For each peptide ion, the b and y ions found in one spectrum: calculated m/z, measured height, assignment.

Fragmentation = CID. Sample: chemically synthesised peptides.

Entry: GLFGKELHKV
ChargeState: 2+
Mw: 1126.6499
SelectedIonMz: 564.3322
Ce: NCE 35
ms2:
  246.181: 100  # y(2)
  318.181: 20  # b(3)
  375.203: 20  # b(4)
  383.240: 50  # y(3)
  405.745: 30  # y(7) 2+
  441.745: 50  # b(8) 2+
  479.279: 380  # y(8) 2+
  496.324: 60  # y(4)
  503.298: 20  # b(5)
  505.793: 999  # b(9) 2+
  535.821: 50  # y(9) 2+
  625.367: 50  # y(5)
  632.340: 50  # b(6)
  745.424: 60  # b(7)
  753.462: 30  # y(6)
  810.483: 110  # y(7)
  882.483: 230  # b(8)
  957.552: 60  # y(8)

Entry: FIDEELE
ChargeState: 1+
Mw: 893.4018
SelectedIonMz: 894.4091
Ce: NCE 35
ms2:
  261.145: 10  # y(2)
  376.187: 70  # b(3)
  390.187: 30  # y(3)
  505.229: 100  # b(4)
  519.230: 50  # y(4)
  634.272: 829  # b(5)
  747.356: 999  # b(6)

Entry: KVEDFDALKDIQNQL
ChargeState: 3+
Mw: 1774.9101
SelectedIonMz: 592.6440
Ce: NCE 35
ms2:
  260.160: 20  # y(2)
  357.213: 120  # b(3)
  374.203: 80  # y(3)
  403.190: 20  # b(7) 2+
  459.732: 40  # b(8) 2+
  472.240: 10  # b(4)
  486.280: 20  # y(8) 2+
  502.262: 40  # y(4)
  523.779: 60  # b(9) 2+
  581.293: 190  # b(10) 2+
  637.835: 280  # b(11) 2+
  701.864: 999  # b(12) 2+
  710.359: 30  # y(12) 2+
  730.373: 30  # y(6)
  734.336: 30  # b(6)
  758.886: 220  # b(13) 2+
  805.373: 60  # b(7)
  822.915: 779  # b(14) 2+
  824.415: 90  # y(14) 2+
  858.468: 10  # y(7)
  918.457: 100  # b(8)

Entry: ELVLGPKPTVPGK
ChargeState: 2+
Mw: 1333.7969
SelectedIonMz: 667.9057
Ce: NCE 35
ms2:
  204.134: 60  # y(2)
  243.134: 120  # b(2)
  301.187: 999  # y(3)
  342.202: 110  # b(3)
  400.255: 30  # y(4)
  412.255: 10  # y(8) 2+
  440.766: 70  # y(9) 2+
  455.286: 30  # b(4)
  468.282: 20  # b(9) 2+
  497.308: 190  # y(10) 2+
  512.308: 30  # b(5)
  546.842: 270  # y(11) 2+
  594.853: 30  # b(12) 2+
  598.356: 120  # y(6)
  603.384: 70  # y(12) 2+
  609.361: 10  # b(6)
  726.451: 20  # y(7)
  737.456: 20  # b(7)
  823.504: 360  # y(8)
  880.525: 539  # y(9)
  935.556: 20  # b(9)
  993.609: 220  # y(10)
  1034.625: 989  # b(10)
  1092.678: 40  # y(11)
  1188.699: 40  # b(12)
  1205.762: 10  # y(12)

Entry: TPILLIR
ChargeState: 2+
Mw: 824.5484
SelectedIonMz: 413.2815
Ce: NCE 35
ms2:
  175.119: 40  # y(1)
  199.108: 290  # b(2)
  288.203: 130  # y(2)
  312.192: 220  # b(3)
  314.231: 170  # y(5) 2+
  362.758: 999  # y(6) 2+
  401.287: 579  # y(3)
  425.276: 90  # b(4)
  514.371: 679  # y(4)
  538.360: 50  # b(5)
  627.455: 579  # y(5)
  651.444: 20  # b(6)
  724.508: 50  # y(6)

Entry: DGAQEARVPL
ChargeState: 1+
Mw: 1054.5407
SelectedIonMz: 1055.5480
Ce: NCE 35
ms2:
  555.361: 100  # y(5)
  684.404: 20  # y(6)
  728.332: 80  # b(7)
  827.401: 90  # b(8)
  924.453: 10  # b(9)
  940.521: 999  # y(9)

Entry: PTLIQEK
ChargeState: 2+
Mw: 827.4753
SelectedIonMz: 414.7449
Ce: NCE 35
ms2:
  147.113: 50  # y(1)
  199.108: 260  # b(2)
  259.153: 20  # y(4) 2+
  276.155: 40  # y(2)
  312.192: 90  # b(3)
  315.695: 40  # y(5) 2+
  366.219: 20  # y(6) 2+
  404.214: 100  # y(3)
  425.276: 40  # b(4)
  517.298: 360  # y(4)
  553.334: 40  # b(5)
  630.382: 999  # y(5)
  682.377: 70  # b(6)
  731.430: 529  # y(6)

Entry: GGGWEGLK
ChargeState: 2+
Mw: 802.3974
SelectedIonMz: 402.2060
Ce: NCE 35
ms2:
  115.050: 30  # b(2)
  147.113: 300  # y(1)
  172.072: 100  # b(3)
  260.197: 80  # y(2)
  317.218: 579  # y(3)
  345.184: 999  # y(6) 2+
  358.151: 240  # b(4)
  373.695: 559  # y(7) 2+
  446.261: 689  # y(4)
  487.194: 190  # b(5)
  544.215: 50  # b(6)
  632.340: 340  # y(5)
  657.299: 430  # b(7)
  689.362: 999  # y(6)

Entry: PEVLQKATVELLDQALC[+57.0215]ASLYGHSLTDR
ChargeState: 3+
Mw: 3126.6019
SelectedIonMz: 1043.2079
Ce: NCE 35
ms2:
  326.171: 99  # b(3)
  364.688: 25  # y(6) 2+
  383.727: 12  # b(7) 2+
  391.194: 25  # y(3)
  439.255: 86  # b(4)
  474.730: 25  # y(8) 2+
  483.785: 12  # b(9) 2+
  504.278: 49  # y(4)
  531.272: 37  # y(9) 2+
  548.306: 25  # b(10) 2+
  567.314: 136  # b(5)
  574.788: 62  # y(10) 2+
  591.310: 284  # y(5)
  604.848: 12  # b(11) 2+
  610.307: 62  # y(11) 2+
  661.390: 37  # b(12) 2+
  690.322: 99  # y(12) 2+
  695.409: 148  # b(6)
  718.903: 49  # b(13) 2+
  728.369: 247  # y(6)
  746.864: 148  # y(13) 2+
  766.446: 197  # b(7)
  782.383: 62  # y(14) 2+
  782.933: 123  # b(14) 2+
  785.390: 592  # y(7)
  818.451: 136  # b(15) 2+
  846.412: 185  # y(15) 2+
  867.493: 308  # b(8)
  874.993: 49  # b(16) 2+
  903.926: 259  # y(16) 2+
  948.453: 999  # y(8)
  955.009: 111  # b(17) 2+
  960.468: 296  # y(17) 2+
  966.562: 333  # b(9)
  990.527: 407  # b(18) 2+
  1017.010: 358  # y(18) 2+
  1034.043: 86  # b(19) 2+
  1061.537: 210  # y(9)
  1081.531: 333  # y(19) 2+
  1090.585: 62  # b(20) 2+
  1095.604: 173  # b(10)
  1131.065: 185  # y(20) 2+
  1148.569: 456  # y(10)
  1172.117: 86  # b(21) 2+
  1181.589: 469  # y(21) 2+
  1200.628: 99  # b(22) 2+
  1208.688: 284  # b(11)
  1217.108: 938  # y(22) 2+
  1219.607: 308  # y(11)
  1269.157: 136  # b(23) 2+
  1281.155: 271  # y(23) 2+
  1312.673: 111  # b(24) 2+
  1321.773: 123  # b(12)
  1345.184: 333  # y(24) 2+
  1369.215: 49  # b(25) 2+
  1379.637: 506  # y(12)
  1401.726: 308  # y(25) 2+
  1419.739: 99  # b(26) 2+
  1436.800: 86  # b(13)
  1451.261: 86  # y(26) 2+
  1477.252: 234  # b(27) 2+
  1492.721: 160  # y(13)
  1515.782: 37  # y(27) 2+
  1563.758: 74  # y(14)
  1564.858: 123  # b(14)
  1635.895: 37  # b(15)
  1691.817: 37  # y(15)
  1748.979: 37  # b(16)
  1806.844: 62  # y(16)
  1980.047: 25  # b(18)

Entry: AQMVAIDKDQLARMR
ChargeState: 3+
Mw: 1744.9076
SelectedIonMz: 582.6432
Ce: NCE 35
ms2:
  200.103: 80  # b(2)
  331.143: 50  # b(3)
  387.724: 80  # y(6) 2+
  430.212: 10  # b(4)
  501.249: 20  # b(5)
  509.285: 90  # y(8) 2+
  566.798: 60  # y(9) 2+
  623.340: 130  # y(10) 2+
  658.859: 270  # y(11) 2+
  708.393: 300  # y(12) 2+
  729.360: 10  # b(7)
  773.913: 729  # y(13) 2+
  774.440: 999  # y(6)
  786.405: 10  # b(14) 2+
  972.482: 30  # b(9)

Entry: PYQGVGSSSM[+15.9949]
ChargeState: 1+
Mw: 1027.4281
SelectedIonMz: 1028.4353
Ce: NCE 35
ms2:
  340.117: 60  # y(3)
  389.182: 569  # b(3)
  427.149: 40  # y(4)
  446.203: 310  # b(4)
  484.171: 220  # y(5)
  545.272: 919  # b(5)
  583.239: 260  # y(6)
  602.293: 260  # b(6)
  640.261: 999  # y(7)
  689.325: 390  # b(7)
  768.319: 669  # y(8)
  776.357: 390  # b(8)
  863.389: 500  # b(9)
  931.383: 150  # y(9)

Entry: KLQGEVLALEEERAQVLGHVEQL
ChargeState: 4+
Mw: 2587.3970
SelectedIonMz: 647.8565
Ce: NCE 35
ms2:
  242.186: 10  # b(2)
  420.253: 20  # b(8) 2+
  476.795: 20  # b(9) 2+
  499.275: 10  # b(13) 3+
  541.316: 40  # b(10) 2+
  565.641: 30  # b(15) 3+
  583.976: 20  # y(15) 3+
  598.663: 60  # b(16) 3+
  605.838: 20  # b(11) 2+
  607.655: 10  # y(16) 3+
  625.330: 10  # y(5)
  636.358: 50  # b(17) 3+
  682.352: 30  # y(6)
  689.875: 20  # y(12) 2+
  734.074: 30  # b(20) 3+
  748.409: 10  # b(13) 2+
  754.397: 40  # y(13) 2+
  768.461: 10  # b(7)
  777.089: 290  # b(21) 3+
  783.080: 30  # y(21) 3+
  783.928: 20  # b(14) 2+
  795.436: 20  # y(7)
  818.918: 60  # y(14) 2+
  819.775: 999  # b(22) 3+
  839.499: 50  # b(8)
  847.957: 50  # b(15) 2+
  875.460: 20  # y(15) 2+
  897.491: 50  # b(16) 2+
  910.979: 10  # y(16) 2+

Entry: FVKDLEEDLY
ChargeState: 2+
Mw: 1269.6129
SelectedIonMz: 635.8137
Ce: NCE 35
ms2:
  182.081: 60  # y(1)
  247.144: 80  # b(2)
  295.165: 90  # y(2)
  375.239: 40  # b(3)
  410.192: 60  # y(3)
  431.221: 20  # b(7) 2+
  488.735: 320  # b(8) 2+
  490.266: 40  # b(4)
  512.745: 10  # y(8) 2+
  539.235: 120  # y(4)
  545.277: 699  # b(9) 2+
  603.350: 220  # b(5)
  668.277: 90  # y(5)
  732.393: 250  # b(6)
  781.361: 20  # y(6)
  861.435: 290  # b(7)
  896.388: 60  # y(7)
  976.462: 679  # b(8)
  1024.483: 320  # y(8)
  1089.546: 999  # b(9)

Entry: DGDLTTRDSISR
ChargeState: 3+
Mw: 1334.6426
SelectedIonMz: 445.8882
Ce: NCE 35
ms2:
  173.056: 110  # b(2)
  175.119: 20  # y(1)
  231.637: 20  # y(4) 2+
  262.151: 170  # y(2)
  288.083: 380  # b(3)
  289.151: 60  # y(5) 2+
  367.201: 90  # y(6) 2+
  375.235: 130  # y(3)
  380.185: 110  # b(7) 2+
  401.167: 250  # b(4)
  417.725: 440  # y(7) 2+
  437.699: 410  # b(8) 2+
  462.267: 80  # y(4)
  468.249: 999  # y(8) 2+
  481.215: 70  # b(9) 2+
  502.214: 80  # b(5)
  524.791: 849  # y(9) 2+
  537.757: 50  # b(10) 2+
  577.294: 170  # y(5)
  582.304: 559  # y(10) 2+
  603.262: 30  # b(6)
  610.815: 50  # y(11) 2+